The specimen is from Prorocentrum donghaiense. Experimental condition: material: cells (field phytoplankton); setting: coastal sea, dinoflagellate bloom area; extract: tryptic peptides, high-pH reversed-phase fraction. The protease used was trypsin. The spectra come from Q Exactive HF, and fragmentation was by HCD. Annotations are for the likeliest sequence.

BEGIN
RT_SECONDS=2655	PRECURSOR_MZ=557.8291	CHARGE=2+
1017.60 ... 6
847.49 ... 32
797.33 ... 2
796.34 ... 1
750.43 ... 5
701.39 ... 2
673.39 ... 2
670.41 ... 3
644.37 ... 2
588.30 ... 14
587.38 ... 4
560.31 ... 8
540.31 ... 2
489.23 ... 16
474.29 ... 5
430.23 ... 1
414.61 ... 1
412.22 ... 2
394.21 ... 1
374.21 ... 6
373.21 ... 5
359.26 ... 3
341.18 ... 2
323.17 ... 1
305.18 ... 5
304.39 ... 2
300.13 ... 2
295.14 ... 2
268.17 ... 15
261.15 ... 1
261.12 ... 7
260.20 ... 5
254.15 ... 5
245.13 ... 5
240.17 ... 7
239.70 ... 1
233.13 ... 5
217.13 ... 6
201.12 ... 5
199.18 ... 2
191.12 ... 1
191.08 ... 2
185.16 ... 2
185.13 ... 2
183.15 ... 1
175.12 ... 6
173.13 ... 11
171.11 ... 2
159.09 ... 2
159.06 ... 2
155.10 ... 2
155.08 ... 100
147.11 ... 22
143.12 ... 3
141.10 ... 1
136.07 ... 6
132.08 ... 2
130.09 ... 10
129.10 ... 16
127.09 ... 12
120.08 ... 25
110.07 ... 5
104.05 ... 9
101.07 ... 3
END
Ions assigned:
| m/z | ion |
|---|---|
| 155.08 | b2 |
| 847.49 | y7 |
| 147.11 | y1 |
| 489.23 | internal PYLD |
| 129.10 | y1-H2O |
| 268.17 | b3 |
| 588.30 | internal PYLDV |
| 127.09 | a2 |
| 130.09 | y1-NH3 |
| 240.17 | a3 |
| 261.12 | internal PY |
| 374.21 | internal LPY |
| 136.07 | Imm-Y |
| 1017.60 | y9 |
| 233.13 | internal PY-CO |
| 260.20 | y2 |
| 750.43 | y6 |
| 474.29 | y4 |
| 587.38 | y5 |
| 359.26 | y3 |
| 143.12 | internal GL-CO |
| 701.39 | internal PYLDVI |
| 171.11 | internal GL |
Possible identities: {"PGLPYLDVIK": "confident, 99%"}
Calculated mass: 1113.6434 Da
Share of listed intensity explained: 67%
Bond coverage: 9 of 9
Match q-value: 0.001
Precursor neutral mass: 1113.644 Da
Order taken from the database: none